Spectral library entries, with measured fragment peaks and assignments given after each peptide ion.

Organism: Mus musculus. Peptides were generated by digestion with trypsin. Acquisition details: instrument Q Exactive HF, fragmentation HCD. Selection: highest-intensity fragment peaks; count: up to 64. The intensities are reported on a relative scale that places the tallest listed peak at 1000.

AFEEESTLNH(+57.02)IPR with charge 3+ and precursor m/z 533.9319
peak 110.072 62 "Imm-H", peak 120.081 1000 "Imm-F", peak 129.066 45, peak 129.103 93, peak 130.065 37, peak 130.087 61, peak 136.076 63, peak 147.113 56, peak 158.093 39 "y1-NH3", peak 159.092 50
peak 167.082 37, peak 171.077 35, peak 175.119 126 "y1", peak 185.092 31, peak 185.165 31, peak 187.145 25, peak 191.118 404 "a2", peak 195.077 79, peak 199.072 27, peak 207.113 44
peak 211.108 29, peak 212.103 29, peak 213.087 55, peak 219.113 71 "b2", peak 228.135 55 "int. LN", peak 231.098 102 "int. EE-CO", peak 241.082 143 "int. EE-H2O", peak 249.124 48 "int. FE-CO", peak 255.145 25 "y2-NH3", peak 259.093 60 "int. EE"
peak 259.140 42, peak 272.172 110 "y2", peak 276.167 158, peak 277.119 27 "int. FE", peak 306.192 26, peak 340.162 25, peak 347.193 30 "y5^2+", peak 370.125 36, peak 385.256 26 "y3", peak 403.736 31 "y6^2+"
peak 422.215 43 "int. LNH(+57.02)", peak 436.268 42, peak 453.246 25, peak 454.762 30, peak 489.242 96, peak 497.775 40 "y8^2+", peak 506.310 39, peak 516.242 47, peak 553.291 24 "y9-H2O^2+", peak 553.793 32 "y9-H2O^2+ 13C"
peak 560.279 50, peak 562.799 34, peak 579.338 52 "y4", peak 617.814 30 "y10-H2O^2+", peak 661.327 26, peak 682.335 25 "y11-H2O^2+", peak 682.836 36 "y11-H2O^2+ 13C", peak 693.380 159 "y5", peak 781.447 30, peak 806.464 115 "y6"
peak 907.513 64 "y7", peak 994.546 75 "y8", peak 1123.585 35 "y9", peak 1124.588 38 "y9 13C"
Conf.: very likely